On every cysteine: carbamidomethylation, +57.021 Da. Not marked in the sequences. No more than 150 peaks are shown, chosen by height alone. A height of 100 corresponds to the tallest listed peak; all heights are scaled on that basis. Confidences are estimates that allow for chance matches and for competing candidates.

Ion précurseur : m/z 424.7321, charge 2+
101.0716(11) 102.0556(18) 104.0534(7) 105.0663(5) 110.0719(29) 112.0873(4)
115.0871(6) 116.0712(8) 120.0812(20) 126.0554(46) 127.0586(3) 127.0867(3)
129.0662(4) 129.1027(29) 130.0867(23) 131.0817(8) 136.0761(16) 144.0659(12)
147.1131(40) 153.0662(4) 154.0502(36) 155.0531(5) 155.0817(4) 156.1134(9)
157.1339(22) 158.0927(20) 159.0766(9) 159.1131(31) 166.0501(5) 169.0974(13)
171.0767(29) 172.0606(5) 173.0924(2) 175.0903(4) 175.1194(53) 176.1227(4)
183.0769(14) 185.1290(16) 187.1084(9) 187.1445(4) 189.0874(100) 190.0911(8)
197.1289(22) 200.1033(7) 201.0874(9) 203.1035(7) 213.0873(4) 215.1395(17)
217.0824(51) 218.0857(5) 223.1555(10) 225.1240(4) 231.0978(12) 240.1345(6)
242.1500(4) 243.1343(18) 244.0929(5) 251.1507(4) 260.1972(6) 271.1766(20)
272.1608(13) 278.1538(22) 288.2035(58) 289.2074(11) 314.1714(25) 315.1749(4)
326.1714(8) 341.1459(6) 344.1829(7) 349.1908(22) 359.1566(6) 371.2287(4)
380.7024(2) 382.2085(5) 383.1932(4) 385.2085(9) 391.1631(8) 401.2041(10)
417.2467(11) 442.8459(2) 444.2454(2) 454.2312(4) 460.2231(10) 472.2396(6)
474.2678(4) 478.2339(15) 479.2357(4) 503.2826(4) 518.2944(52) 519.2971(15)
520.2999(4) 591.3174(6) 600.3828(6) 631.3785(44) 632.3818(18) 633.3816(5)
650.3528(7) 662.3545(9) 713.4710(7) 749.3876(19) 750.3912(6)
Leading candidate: VSAIEAMK, probability 99%
Modified residues: none; Formula: C36H65N9O12S; Mass error: +2.7 ppm; Intensity explained: 21%; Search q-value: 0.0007; Neutral mass: 847.450 Da; Stretches of unproven order: none
Identified fragments:
147.1131,y1
159.1131,a2
129.1027,y1-H2O
130.0867,y1-NH3
278.1538,y2
349.1908,y3
749.3876,y7
102.0556,imm(E)
478.2339,y4
169.0974,b2-H2O
460.2231,y4-H2O
662.3545,y6
187.1084,b2
104.0534,imm(M)
750.3912,y7 M+1
591.3174,y5
240.1345,b3-H2O
371.2287,b4
479.2357,y4 M+1

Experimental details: Protease used: trypsin. Note that the instrument was Q Exactive.